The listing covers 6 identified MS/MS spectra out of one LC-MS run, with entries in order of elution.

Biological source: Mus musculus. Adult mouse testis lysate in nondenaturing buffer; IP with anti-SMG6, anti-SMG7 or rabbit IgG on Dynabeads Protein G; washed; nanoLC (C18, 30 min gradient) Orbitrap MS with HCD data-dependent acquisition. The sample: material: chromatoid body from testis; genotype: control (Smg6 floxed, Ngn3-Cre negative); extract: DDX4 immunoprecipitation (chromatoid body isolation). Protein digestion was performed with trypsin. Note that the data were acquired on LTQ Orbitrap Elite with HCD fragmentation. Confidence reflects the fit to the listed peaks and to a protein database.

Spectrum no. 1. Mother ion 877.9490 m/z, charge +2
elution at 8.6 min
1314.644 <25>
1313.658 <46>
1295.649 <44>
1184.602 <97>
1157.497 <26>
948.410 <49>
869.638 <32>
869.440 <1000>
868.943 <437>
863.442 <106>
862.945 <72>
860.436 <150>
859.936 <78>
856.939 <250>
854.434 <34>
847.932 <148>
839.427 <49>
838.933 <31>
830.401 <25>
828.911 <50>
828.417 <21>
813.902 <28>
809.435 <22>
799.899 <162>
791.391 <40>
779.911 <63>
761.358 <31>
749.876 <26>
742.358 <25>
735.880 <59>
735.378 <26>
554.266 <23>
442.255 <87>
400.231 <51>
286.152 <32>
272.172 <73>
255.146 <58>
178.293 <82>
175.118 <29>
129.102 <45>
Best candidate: (ac)-SRREPAANASSSGVAPR - 90%
Precursor error: +0.8 ppm | Bonds covered: 5 of 16 | Source protein: RNA helicase (Ddx43, D3Z6P9) | Residues: 2-18 | Order not shown by the fragments: S1-R2, P5-A15
Marked peaks:
m/z 869.440: p-NH3^2+
m/z 868.943: p-H2O^2+
m/z 1184.602: y13
m/z 442.255: b3
m/z 272.172: y2
m/z 255.146: y2-NH3
m/z 1313.658: y14
m/z 1295.649: y14-H2O
m/z 286.152: b2
m/z 175.118: y1
m/z 735.378: y15^2+
m/z 742.358: b15^2+
m/z 554.266: b4-NH3

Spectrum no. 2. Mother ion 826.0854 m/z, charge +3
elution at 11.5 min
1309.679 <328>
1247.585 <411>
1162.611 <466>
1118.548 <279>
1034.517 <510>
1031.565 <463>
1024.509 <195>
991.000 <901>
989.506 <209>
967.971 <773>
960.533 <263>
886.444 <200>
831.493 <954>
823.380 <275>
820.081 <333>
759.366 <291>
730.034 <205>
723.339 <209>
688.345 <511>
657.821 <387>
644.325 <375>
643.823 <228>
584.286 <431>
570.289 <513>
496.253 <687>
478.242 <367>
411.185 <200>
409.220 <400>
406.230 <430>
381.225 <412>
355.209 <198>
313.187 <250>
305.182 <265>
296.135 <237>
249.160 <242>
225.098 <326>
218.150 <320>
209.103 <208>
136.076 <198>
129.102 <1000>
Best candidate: LSAHSPGHVSGHFMAEPSKITSAK - 90%
Precursor error: +0.6 ppm | Bonds covered: 11 of 23 | Source protein: Tudor domain-containing protein 6 (Tdrd6, P61407) | Residues: 685-708 | Order not shown by the fragments: L1-H4, P6-V9, S10-H12, P17-I20, A23-K24
Marked peaks:
m/z 129.102: y1-H2O
m/z 831.493: y8
m/z 991.000: y19^2+
m/z 496.253: b5
m/z 1034.517: y20^2+
m/z 1162.611: y11
m/z 1031.565: y10
m/z 584.286: b12^2+
m/z 406.230: y4
m/z 381.225: a4
m/z 409.220: b4
m/z 657.821: b13^2+
m/z 478.242: b5-H2O
m/z 820.081: p-H2O^3+
m/z 1309.679: y12
m/z 225.098: internal HS
m/z 218.150: y2
m/z 823.380: b16^2+
m/z 305.182: y3
m/z 960.533: y9
m/z 313.187: internal PSK
m/z 296.135: internal SAH
m/z 723.339: b14^2+
m/z 209.103: internal AH
m/z 886.444: b9

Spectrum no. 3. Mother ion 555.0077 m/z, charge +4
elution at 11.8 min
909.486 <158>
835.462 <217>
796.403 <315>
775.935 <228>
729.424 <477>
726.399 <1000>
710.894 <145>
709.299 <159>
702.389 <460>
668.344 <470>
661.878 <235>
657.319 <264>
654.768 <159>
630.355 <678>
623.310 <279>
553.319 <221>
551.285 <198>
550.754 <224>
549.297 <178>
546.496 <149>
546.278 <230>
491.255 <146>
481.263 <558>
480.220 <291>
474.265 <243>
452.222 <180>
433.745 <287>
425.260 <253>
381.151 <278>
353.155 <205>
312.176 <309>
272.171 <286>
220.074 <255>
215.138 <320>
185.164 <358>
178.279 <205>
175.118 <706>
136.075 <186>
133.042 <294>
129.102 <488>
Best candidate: C(cam)SSEGAHLEHAELQDQLHR - 90%
Precursor error: -0.5 ppm | Bonds covered: 8 of 18 | Source protein: FYVE and coiled-coil domain-containing protein 1 (Fyco1, Q8VDC1) | Residues: 841-859 | Order not shown by the fragments: C1-S2, S3-E12
Marked peaks:
m/z 175.118: y1
m/z 668.344: y5
m/z 796.403: y6
m/z 312.176: y2
m/z 133.042: a1
m/z 657.319: y17^3+
m/z 220.074: a2
m/z 425.260: y3
m/z 546.278: y9-H2O^2+
m/z 550.754: p-NH3^4+
m/z 553.319: y4
m/z 654.768: b12^2+
m/z 909.486: y7

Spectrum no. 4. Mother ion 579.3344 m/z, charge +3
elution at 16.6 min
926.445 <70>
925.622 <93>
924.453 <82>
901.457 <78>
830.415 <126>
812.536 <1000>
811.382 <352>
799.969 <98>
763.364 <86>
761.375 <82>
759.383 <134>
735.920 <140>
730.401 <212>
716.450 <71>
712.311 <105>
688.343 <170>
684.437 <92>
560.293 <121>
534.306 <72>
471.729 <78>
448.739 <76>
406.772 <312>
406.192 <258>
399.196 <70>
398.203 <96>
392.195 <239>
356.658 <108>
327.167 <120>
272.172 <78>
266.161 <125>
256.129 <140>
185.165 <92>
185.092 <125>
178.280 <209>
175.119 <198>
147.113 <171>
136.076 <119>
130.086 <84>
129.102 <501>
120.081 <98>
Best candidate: HKMGEEVIPLRVLSK - 90%
Precursor error: -0.1 ppm | Bonds covered: 6 of 14 | Source protein: La-related protein 7 (Larp7, Q05CL8) | Residues: 363-377 | Order not shown by the fragments: M3-E6, P9-S14
Marked peaks:
m/z 812.536: y7
m/z 129.102: y1-H2O
m/z 811.382: b7
m/z 406.772: y7^2+
m/z 406.192: b7^2+
m/z 147.113: y1
m/z 735.920: y13^2+
m/z 266.161: b2
m/z 356.658: b6^2+
m/z 712.311: b6
m/z 799.969: y14^2+
m/z 925.622: y8
m/z 130.086: y1-NH3
m/z 924.453: b8

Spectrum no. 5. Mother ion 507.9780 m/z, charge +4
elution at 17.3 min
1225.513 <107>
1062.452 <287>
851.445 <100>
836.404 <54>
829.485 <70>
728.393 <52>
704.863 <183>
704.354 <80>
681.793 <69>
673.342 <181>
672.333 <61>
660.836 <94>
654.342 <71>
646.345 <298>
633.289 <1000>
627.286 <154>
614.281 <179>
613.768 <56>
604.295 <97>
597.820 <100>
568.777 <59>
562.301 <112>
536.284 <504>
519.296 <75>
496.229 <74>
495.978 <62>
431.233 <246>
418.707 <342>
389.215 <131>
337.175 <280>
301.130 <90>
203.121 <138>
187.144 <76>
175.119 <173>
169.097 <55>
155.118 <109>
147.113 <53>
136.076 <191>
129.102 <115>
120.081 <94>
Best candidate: MGSERLEGSMDYHFVDR - 99%
Precursor error: -0.0 ppm | Bonds covered: 8 of 16 | Source protein: Tudor domain-containing protein 6 (Tdrd6, P61407) | Residues: 1790-1806 | Order not shown by the fragments: S3-E7, G8-D11, V15-D16
Marked peaks:
m/z 633.289: y16^3+
m/z 536.284: y4
m/z 418.707: y6^2+
m/z 337.175: y5^2+
m/z 136.076: immonium Y
m/z 673.342: y5
m/z 614.281: y15^3+
m/z 175.119: y1
m/z 389.215: y3
m/z 120.081: immonium F
m/z 301.130: internal YH
m/z 613.768: y10^2+
m/z 836.404: y6

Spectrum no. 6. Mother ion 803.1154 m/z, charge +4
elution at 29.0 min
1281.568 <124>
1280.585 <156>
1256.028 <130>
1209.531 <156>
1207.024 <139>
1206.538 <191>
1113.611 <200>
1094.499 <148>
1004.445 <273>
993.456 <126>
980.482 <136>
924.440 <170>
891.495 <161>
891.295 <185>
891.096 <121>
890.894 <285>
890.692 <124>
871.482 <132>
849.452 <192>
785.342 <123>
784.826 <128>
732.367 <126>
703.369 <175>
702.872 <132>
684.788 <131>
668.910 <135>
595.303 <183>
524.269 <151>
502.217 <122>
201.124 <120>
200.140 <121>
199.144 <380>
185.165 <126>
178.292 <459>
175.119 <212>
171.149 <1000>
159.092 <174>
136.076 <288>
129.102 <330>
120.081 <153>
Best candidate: VVSDDALVHWLDQYNSSADTC(cam)THAYWR - 90%
Precursor error: +0.5 ppm | Bonds covered: 9 of 26 | Source protein: Protein strawberry notch homolog 1 (Sbno1, Q689Z5) | Residues: 1254-1280 | Order not shown by the fragments: S3-Y14, N15-A18, C21-T22, Y25-W26
Marked peaks:
m/z 171.149: a2
m/z 199.144: b2
m/z 136.076: immonium Y
m/z 1004.445: y25^3+
m/z 175.119: y1
m/z 595.303: y4
m/z 159.092: immonium W
m/z 1209.531: y9
m/z 524.269: y3
m/z 1094.499: y8
m/z 784.826: y13^2+
m/z 993.456: y7
m/z 732.367: y5